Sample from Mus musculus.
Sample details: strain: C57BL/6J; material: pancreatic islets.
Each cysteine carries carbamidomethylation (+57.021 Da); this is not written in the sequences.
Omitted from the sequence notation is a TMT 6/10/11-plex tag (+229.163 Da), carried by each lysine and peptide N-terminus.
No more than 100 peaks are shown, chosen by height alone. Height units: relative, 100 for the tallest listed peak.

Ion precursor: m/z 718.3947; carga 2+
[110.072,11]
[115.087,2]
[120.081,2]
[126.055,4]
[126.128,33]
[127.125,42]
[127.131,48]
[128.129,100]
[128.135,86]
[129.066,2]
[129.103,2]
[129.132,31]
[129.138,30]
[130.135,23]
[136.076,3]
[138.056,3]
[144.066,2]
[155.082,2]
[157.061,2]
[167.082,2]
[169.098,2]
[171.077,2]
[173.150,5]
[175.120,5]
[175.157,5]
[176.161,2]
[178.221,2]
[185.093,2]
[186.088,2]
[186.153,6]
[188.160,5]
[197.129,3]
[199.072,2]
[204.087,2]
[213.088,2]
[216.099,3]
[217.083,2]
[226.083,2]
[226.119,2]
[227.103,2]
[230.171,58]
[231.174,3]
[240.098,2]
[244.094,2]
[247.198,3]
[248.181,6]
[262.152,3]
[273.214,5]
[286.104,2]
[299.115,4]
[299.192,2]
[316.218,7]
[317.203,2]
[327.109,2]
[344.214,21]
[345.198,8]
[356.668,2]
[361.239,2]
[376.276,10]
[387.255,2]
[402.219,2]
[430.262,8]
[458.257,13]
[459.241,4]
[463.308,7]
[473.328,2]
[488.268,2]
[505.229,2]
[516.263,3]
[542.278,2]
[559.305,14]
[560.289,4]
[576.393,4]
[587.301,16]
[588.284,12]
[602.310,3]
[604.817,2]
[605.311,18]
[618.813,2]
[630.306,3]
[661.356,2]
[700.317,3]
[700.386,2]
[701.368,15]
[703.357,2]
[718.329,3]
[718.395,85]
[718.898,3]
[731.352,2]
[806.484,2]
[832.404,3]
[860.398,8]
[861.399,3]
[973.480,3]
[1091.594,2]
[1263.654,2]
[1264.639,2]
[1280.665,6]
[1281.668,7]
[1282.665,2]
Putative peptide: DGNNTQ[Deamidated]LSK (confidence 99%)
Mods: deamidation on Q6
Chemical formula: C54[13C]8H104N14[15N]2O22
Monoisotopic mass: 1434.7720 Da
Precursor mass error: +2.0 ppm
Cleavages seen: 8 of 8
Taxon: Mus musculus
Precursor neutral mass: 1434.775 Da
Peak identities: 126.128 tag reporter, 127.125 tag reporter, 127.131 tag reporter, 128.129 tag reporter, 128.135 tag reporter, 129.132 tag reporter, 129.138 tag reporter, 130.135 tag reporter, 230.171 whole tag, 231.174 whole tag+i, 317.203 a1, 344.214 y4-H2O²⁺, 345.198 b1, 376.276 y1, 402.219 b2, 463.308 y2, 488.268 a3, 516.263 b3, 576.393 y3, 602.310 a4, 630.306 b4, 703.357 a5, 718.395 parent²⁺, 718.898 parent²⁺+i, 731.352 b5, 806.484 y5, 832.404 a6, 860.398 b6, 861.399 b6+i, 973.480 b7, 1091.594 y8